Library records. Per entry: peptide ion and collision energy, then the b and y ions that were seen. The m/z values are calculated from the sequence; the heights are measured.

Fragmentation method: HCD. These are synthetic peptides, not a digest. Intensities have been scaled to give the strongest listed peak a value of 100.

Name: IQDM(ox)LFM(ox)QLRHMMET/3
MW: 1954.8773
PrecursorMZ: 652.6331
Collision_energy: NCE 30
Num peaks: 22
120.066 57 y1
242.150 97 b2
249.108 9 y2
357.177 16 b3
380.149 10 y3
504.212 12 b4
511.189 8 y4
523.250 8 y8++
596.767 10 y9++
648.248 8 y5
654.826 12 b10++
670.301 24 y10++
723.355 25 b11++
726.843 23 y11++
788.875 12 b12++
800.361 20 y12++
804.349 25 y6
857.875 100 y13++
917.433 16 y7
921.904 25 y14++
1045.492 19 y8
1192.527 11 y9

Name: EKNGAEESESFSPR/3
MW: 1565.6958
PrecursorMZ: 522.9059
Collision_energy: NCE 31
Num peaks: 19
175.119 6 y1
253.640 3 y4++
258.145 2 b2
272.172 18 y2
297.156 3 y5++
359.204 47 y3
379.669 1 b7++
500.246 3 b5
506.272 45 y4
593.304 100 y5
629.289 6 b6
719.334 1 y13++
722.347 26 y6
758.332 6 b7
809.379 24 y7
845.364 4 b8
938.421 5 y8
974.406 2 b9
1061.438 1 b10

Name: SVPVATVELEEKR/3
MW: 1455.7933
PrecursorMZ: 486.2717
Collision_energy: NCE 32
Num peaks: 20
175.119 20 y1
187.108 31 b2
216.632 2 y3++
281.153 1 y4++
303.214 28 y2
337.695 17 y5++
402.217 8 y6++
432.257 27 y3
451.751 19 y7++
502.275 28 y8++
537.793 100 y9++
561.299 47 y4
587.327 42 y10++
635.854 49 y11++
674.383 45 y5
803.426 61 y6
902.494 35 y7
1003.542 36 y8
1074.579 66 y9
1173.647 10 y10

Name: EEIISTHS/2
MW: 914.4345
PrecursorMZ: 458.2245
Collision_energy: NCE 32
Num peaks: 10
243.109 74 y2
259.092 38 b2
272.640 2 y5++
329.182 1 y6++
344.156 24 y3
372.177 4 b3
431.188 100 y4
544.273 70 y5
657.357 27 y6
786.399 2 y7

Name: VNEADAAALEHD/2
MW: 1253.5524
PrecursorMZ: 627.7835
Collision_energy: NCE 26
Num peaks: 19
214.119 68 b2
271.104 28 y2
343.161 40 b3
400.146 18 y3
414.198 11 b4
513.230 25 y4
521.228 2 y10++
529.225 11 b5
578.249 13 y11++
584.267 44 y5
600.262 4 b6
655.305 53 y6
671.299 5 b7
726.342 50 y7
742.337 4 b8
841.369 100 y8
912.406 98 y9
1041.448 91 y10
1155.491 23 y11

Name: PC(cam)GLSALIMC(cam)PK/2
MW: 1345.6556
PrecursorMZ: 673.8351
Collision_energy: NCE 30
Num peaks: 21
147.113 8 y1
244.166 58 y2
258.091 75 b2
315.112 56 b3
404.196 47 y3
428.196 37 b4
515.228 11 b5
535.237 44 y4
586.265 11 b6
625.309 8 y11++
648.321 40 y5
699.349 21 b7
761.405 39 y6
812.433 15 b8
832.442 38 y7
919.474 100 y8
943.474 7 b9
1032.558 19 y9
1089.579 98 y10
1103.505 4 b10
1249.610 54 y11

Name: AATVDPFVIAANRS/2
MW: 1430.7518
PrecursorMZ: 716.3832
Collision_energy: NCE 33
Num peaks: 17
143.081 8 b2
244.129 25 b3
262.151 2 y2
343.198 2 b4
376.194 4 y3
447.231 9 y4
458.225 4 b5
487.775 8 y9++
518.268 22 y5
631.352 31 y6
702.346 1 b7
730.421 15 y7
877.489 9 y8
974.542 100 y9
1089.569 35 y10
1188.637 6 y11
1289.685 2 y12

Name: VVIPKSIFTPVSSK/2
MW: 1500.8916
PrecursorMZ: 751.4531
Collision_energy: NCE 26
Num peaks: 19
147.113 5 y1
199.144 41 b2
234.145 5 y2
312.228 12 b3
321.177 8 y3
517.298 12 y5
547.316 4 y10++
595.843 100 y11++
618.346 6 y6
652.385 37 y12++
701.919 2 y13++
737.492 1 b7
765.414 10 y7
878.498 2 y8
965.530 22 y9
1093.625 4 y10
1181.729 2 b11
1190.678 53 y11
1303.762 2 y12

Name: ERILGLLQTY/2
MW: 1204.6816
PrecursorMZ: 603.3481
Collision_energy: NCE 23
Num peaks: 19
182.081 23 y1
283.129 79 y2
286.151 3 b2
398.258 6 b7++
399.235 4 b3
411.187 15 y3
462.287 22 b8++
512.319 14 b4
512.811 53 b9++
524.271 14 y4
569.341 3 b5
637.356 2 y5
682.425 45 b6
694.377 6 y6
795.509 44 b7
807.461 3 y7
920.545 2 y8
923.567 100 b8
1024.615 15 b9

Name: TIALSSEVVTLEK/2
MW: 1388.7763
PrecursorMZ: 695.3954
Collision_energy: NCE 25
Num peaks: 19
147.113 4 y1
215.139 49 b2
276.155 3 y2
286.176 51 b3
389.239 3 y3
399.260 10 b4
486.292 5 b5
490.287 11 y4
496.269 2 y9++
552.811 2 y10++
588.330 6 y11++
589.356 6 y5
688.424 9 y6
801.435 2 b8
817.467 8 y7
904.499 26 y8
991.531 72 y9
1104.615 34 y10
1175.652 100 y11

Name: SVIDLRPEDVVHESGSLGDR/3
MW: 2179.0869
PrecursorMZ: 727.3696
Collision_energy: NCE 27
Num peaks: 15
175.119 33 y1
479.223 100 y9++
578.291 50 y11++
604.305 17 y6
680.865 50 b12++
691.337 67 y7
745.386 67 b13++
788.902 17 b14++
820.380 67 y8
957.438 33 y9
997.500 33 y18++
1003.495 17 b19++
1025.526 33 b9
1124.595 17 b10
1223.663 50 b11

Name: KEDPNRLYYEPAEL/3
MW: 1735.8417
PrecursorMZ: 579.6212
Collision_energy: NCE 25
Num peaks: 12
132.102 41 y1
261.145 8 y2
373.172 7 b3
429.234 6 y4
508.762 3 b8++
590.293 6 b9++
654.815 72 b10++
703.341 10 b11++
738.859 83 b12++
803.381 100 b13++
1179.579 1 b9
1308.622 3 b10

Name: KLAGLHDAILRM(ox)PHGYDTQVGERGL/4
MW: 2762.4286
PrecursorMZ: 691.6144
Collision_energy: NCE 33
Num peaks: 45
132.102 18 y1
189.123 2 y2
242.186 14 b2
310.698 3 b6++
313.223 5 b3
315.682 3 y6++
345.224 11 y3
368.211 9 b7++
379.711 2 y7++
403.730 11 b8++
445.924 3 b12+++
460.272 5 b9++
474.267 9 y4
483.329 6 b5
523.961 8 b14+++
531.289 100 y5
542.968 8 b15+++
594.864 2 b11++
597.323 5 b16+++
630.357 67 y6
635.665 20 b17+++
666.321 3 y12++
668.382 6 b12++
669.347 9 b18+++
677.014 6 y18+++
712.034 8 b19+++
735.415 9 b7
758.416 21 y7
761.043 14 y20+++
785.438 9 b14++
798.738 3 y21+++
813.948 3 b15++
817.745 9 y22+++
841.424 39 y23+++
859.463 27 y8
866.415 3 y15++
879.118 23 y24+++
922.957 5 y16++
952.994 3 b17++
974.490 17 y9
1015.018 5 y18++
1067.547 5 b19++
1072.531 8 y19++
1137.553 5 y10
1194.575 9 y11